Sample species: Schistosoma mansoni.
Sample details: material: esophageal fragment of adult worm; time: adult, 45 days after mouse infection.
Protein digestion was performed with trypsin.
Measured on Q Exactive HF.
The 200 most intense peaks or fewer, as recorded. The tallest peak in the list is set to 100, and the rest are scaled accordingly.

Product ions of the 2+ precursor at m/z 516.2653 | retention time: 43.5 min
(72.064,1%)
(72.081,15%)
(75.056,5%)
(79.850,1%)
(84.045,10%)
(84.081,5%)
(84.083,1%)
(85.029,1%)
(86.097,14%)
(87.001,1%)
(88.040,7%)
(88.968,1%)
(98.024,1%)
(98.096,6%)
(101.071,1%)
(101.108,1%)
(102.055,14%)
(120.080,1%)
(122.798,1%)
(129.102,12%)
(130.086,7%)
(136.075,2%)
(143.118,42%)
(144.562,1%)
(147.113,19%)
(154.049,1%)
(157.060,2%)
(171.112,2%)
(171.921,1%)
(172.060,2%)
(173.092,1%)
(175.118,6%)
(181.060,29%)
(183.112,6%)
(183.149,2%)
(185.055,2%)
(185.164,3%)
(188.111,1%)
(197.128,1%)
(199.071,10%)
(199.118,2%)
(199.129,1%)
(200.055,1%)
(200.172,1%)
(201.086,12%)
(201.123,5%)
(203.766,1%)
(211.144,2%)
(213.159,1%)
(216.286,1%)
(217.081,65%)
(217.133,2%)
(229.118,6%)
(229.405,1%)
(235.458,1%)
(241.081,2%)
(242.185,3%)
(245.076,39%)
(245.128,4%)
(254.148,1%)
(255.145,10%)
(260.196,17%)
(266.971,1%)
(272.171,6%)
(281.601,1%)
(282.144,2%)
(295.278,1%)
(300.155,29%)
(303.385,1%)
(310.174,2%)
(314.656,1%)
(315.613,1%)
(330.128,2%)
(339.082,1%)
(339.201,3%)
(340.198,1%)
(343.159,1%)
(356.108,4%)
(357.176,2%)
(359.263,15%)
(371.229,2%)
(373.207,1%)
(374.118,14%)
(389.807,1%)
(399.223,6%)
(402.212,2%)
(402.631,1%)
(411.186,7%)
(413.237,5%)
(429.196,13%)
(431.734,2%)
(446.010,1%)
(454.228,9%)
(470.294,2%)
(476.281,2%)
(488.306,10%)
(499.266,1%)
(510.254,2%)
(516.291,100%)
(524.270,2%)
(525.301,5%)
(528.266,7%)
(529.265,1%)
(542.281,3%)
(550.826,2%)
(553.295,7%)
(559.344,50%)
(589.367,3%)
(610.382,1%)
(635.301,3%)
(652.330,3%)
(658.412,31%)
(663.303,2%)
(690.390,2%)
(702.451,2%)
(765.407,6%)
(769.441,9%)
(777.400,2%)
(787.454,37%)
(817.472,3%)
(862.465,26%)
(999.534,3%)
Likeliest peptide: DEEVAEVLK
Match probability: 99%
Competing matches: none close
Modifications: none
Precursor error: -2.1 ppm
Matched intensity: 60%
Bonds covered: 7 of 8
Ions assigned: 72.081 imm V, 84.045 imm E-18, 84.081 imm K-17, 86.097 imm L/I, 88.040 a1, 101.108 imm K, 102.055 imm E, 129.102 y1-18, 130.086 y1-17, 143.118 internal VA-28, 147.113 y1, 171.112 internal VA, 173.092 internal AE-28, 185.164 internal VL-28, 201.086 internal AE, 201.123 internal EV-28, 213.159 internal VL, 217.081 a2, 229.118 internal EV, 242.185 y2-18, 245.076 b2, 260.196 y2, 282.144 internal EVA-18, 300.155 internal EVA, 356.108 b3-18, 359.263 y3, 374.118 b3, 399.223 internal VAEV, 413.237 internal AEVL, 429.196 internal EEVA, 470.294 y4-18, 488.306 y4, 559.344 y5, 658.412 y6, 769.441 y7-18, 787.454 y7